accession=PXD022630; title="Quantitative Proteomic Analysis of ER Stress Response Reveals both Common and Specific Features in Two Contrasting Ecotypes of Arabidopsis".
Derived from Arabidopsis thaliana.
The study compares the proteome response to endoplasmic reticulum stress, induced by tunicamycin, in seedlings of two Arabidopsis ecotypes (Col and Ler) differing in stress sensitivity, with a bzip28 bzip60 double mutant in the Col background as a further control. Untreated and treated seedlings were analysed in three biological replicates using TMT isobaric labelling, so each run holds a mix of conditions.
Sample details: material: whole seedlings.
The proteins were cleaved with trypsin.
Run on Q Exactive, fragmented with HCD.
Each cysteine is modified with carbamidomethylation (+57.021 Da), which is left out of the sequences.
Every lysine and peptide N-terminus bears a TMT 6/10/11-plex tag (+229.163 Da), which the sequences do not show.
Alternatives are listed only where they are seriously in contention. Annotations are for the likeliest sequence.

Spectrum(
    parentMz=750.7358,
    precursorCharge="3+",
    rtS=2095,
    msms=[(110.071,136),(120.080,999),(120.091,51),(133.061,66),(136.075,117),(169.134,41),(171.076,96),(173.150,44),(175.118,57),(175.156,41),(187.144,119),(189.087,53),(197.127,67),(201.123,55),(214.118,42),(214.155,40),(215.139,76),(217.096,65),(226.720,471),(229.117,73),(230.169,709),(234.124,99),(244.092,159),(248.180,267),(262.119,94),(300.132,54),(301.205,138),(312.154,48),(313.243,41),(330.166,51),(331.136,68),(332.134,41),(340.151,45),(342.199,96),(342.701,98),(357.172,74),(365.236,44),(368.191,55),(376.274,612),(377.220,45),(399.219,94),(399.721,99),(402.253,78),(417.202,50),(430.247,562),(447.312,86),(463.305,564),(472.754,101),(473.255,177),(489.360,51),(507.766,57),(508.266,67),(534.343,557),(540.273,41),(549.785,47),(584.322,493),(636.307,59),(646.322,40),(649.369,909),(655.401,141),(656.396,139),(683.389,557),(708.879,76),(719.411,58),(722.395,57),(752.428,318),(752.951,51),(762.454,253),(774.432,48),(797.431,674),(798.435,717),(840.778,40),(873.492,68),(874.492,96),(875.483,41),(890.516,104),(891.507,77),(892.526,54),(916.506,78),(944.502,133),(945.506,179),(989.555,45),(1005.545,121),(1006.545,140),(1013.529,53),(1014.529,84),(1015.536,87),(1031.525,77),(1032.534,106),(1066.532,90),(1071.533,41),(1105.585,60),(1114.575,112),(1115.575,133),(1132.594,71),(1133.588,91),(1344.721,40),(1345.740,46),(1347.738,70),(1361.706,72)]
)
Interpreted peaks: 376.274 y1 | 463.305 y2 | 534.343 y3 | 649.369 y4 | 762.454 y5 | 890.516 y6 | 1005.545 y7 | 301.205 b1 | 430.247 b2 | 584.322 b4 | 683.389 b5 | 797.431 b6 | 944.502 b7 | 1031.525 b8 | 873.492 y6-NH3 | 1013.529 b8-H2O | 1114.575 b9-H2O | 402.253 a2 | 655.401 a5 | 916.506 a7 | 171.076 ST-H2O internal | 187.144 TL-CO internal | 189.087 ST internal | 197.127 TL-H2O internal | 201.123 LD-CO internal | 214.118 VN internal | 215.139 TL internal | 229.117 LD internal | 234.124 NF-CO internal | 244.092 DQ internal | 262.119 NF internal | 312.154 TLD-H2O internal | 330.166 TLD internal | 357.172 LDQ internal | 368.191 PGVN internal | 417.202 STLD internal | 120.080 imm(F) | 230.169 tag ion | 891.507 y6 isotope | 1006.545 y7 isotope | 1115.575 b9-H2O isotope
Sequence: AEPGVNFSTLDQLDASK
Match probability: 0.99
PTMs: only the fixed ones; Matched intensity: 63%; Backbone bonds with an ion: 14 of 16; Neutral mass: 2249.186 Da; Residues the ladder does not order: P3-G4, T9-L10